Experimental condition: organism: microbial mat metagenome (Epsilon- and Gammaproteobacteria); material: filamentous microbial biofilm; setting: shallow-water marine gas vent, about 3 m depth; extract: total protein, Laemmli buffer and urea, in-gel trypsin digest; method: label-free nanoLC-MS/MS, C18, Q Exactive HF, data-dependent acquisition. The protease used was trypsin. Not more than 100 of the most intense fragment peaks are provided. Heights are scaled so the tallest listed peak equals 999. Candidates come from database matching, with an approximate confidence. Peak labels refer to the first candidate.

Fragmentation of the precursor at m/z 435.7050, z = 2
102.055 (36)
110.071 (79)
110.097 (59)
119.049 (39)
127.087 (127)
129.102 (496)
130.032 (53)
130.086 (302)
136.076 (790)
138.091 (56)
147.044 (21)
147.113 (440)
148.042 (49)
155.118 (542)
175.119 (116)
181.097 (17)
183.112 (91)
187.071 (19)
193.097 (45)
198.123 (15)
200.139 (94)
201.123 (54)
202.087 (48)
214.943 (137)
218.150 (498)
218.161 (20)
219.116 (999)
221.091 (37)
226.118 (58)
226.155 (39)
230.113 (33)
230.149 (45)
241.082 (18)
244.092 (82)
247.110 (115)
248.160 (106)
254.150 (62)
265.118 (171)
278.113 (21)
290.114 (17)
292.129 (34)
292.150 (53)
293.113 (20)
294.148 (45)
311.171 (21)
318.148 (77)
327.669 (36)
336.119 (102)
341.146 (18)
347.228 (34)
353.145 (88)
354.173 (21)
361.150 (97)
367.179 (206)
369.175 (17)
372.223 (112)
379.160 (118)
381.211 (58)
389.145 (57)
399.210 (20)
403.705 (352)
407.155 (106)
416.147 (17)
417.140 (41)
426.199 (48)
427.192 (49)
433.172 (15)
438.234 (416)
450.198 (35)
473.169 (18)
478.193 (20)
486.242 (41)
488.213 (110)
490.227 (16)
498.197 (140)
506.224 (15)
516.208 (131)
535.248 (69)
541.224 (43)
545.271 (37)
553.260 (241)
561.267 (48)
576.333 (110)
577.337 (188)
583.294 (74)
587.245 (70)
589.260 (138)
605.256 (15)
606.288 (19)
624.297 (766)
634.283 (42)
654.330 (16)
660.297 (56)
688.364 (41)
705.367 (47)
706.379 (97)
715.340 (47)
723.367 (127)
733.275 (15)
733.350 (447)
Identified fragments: {"147.113": "y1", "218.150": "y2", "381.211": "y3", "438.234": "y4", "553.260": "y5", "624.297": "y6", "723.367": "y7", "247.110": "b2", "318.148": "b3", "433.172": "b4", "129.102": "y1-H2O", "130.086": "y1-NH3", "200.139": "y2-H2O", "201.123": "y2-NH3", "535.248": "y5-H2O", "606.288": "y6-H2O", "183.112": "b2-CH4SO", "254.150": "b3-CH4SO", "369.175": "b4-CH4SO", "426.199": "b5-CH4SO", "589.260": "b6-CH4SO", "660.297": "b7-CH4SO", "219.116": "a2", "403.705": "precursor-CH4SO^2+", "427.192": "precursor-NH3^2+", "187.071": "int(AD)", "193.097": "int(GY-CO)", "221.091": "int(GY)", "244.092": "int(ADG)", "292.129": "int(GYA)", "336.119": "int(DGY)", "407.155": "int(ADGY)", "136.076": "imm(Y)"}
Top hit: M(ox)VADGYAK - 99%
PTMs: oxidation on M1
Formula: C37H59N9O13S
Share of listed intensity explained: 59%
Bond coverage: 7 of 7
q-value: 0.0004
Measured neutral mass: 869.395 Da
Stretches of unproven order: none